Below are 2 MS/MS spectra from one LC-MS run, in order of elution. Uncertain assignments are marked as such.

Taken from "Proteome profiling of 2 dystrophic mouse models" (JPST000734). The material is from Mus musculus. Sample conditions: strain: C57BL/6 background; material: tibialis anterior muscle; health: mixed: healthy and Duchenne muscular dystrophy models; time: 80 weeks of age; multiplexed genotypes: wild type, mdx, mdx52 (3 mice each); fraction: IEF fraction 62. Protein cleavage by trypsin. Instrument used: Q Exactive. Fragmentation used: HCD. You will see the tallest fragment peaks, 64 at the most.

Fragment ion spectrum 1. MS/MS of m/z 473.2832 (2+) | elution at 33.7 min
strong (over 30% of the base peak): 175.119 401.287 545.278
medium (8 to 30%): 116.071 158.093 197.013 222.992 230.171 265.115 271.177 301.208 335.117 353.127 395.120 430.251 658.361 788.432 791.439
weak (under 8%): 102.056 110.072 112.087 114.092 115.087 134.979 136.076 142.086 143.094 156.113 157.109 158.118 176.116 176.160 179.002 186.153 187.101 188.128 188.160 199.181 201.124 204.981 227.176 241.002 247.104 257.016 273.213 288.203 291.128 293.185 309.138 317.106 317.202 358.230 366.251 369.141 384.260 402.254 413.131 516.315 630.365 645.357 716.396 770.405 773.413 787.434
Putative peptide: no peptide assigned

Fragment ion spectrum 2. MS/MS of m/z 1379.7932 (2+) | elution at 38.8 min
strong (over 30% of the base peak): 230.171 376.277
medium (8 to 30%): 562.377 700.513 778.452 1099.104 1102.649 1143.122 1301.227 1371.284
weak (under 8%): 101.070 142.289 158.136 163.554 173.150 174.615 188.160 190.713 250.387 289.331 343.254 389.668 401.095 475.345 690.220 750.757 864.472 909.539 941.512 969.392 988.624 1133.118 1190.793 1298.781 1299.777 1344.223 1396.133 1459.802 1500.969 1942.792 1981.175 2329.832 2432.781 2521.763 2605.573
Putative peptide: unknown